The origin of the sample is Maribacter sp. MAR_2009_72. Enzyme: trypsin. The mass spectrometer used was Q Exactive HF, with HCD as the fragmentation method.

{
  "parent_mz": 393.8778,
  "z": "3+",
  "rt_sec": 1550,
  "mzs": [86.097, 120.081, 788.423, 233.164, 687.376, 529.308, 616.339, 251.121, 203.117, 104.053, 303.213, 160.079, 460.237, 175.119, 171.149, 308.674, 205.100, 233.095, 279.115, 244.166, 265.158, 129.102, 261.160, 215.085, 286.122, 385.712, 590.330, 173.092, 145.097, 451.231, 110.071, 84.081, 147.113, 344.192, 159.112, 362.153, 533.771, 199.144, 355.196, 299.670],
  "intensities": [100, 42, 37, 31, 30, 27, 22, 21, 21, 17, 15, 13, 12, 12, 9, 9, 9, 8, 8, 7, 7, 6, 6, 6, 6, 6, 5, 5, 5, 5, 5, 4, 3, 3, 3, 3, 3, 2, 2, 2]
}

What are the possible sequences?
IFMTASPEKR [0.99]

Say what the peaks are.
84.081 (immonium K-NH3), 86.097 (immonium L/I), 104.053 (immonium M), 120.081 (immonium F), 145.097 (internal TA-CO), 173.092 (internal TA), 175.119 (y1), 205.100 (internal MT-CO), 215.085 (internal MT-H2O), 233.095 (internal MT), 233.164 (a2), 251.121 (internal FM-CO), 261.160 (b2), 265.158 (y4++), 279.115 (internal FM), 299.670 (y5-H2O++), 303.213 (y2), 308.674 (y5++), 344.192 (y6++), 355.196 (internal PEK), 385.712 (y7-H2O++), 451.231 (y8-H2O++), 460.237 (y8++), 529.308 (y4), 533.771 (y9++), 616.339 (y5), 687.376 (y6), 788.423 (y7)

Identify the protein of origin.
Cytidylate kinase (cmk, A0ABY0U418, Maribacter dokdonensis), residues 148 to 157 (shared; other genes: 1).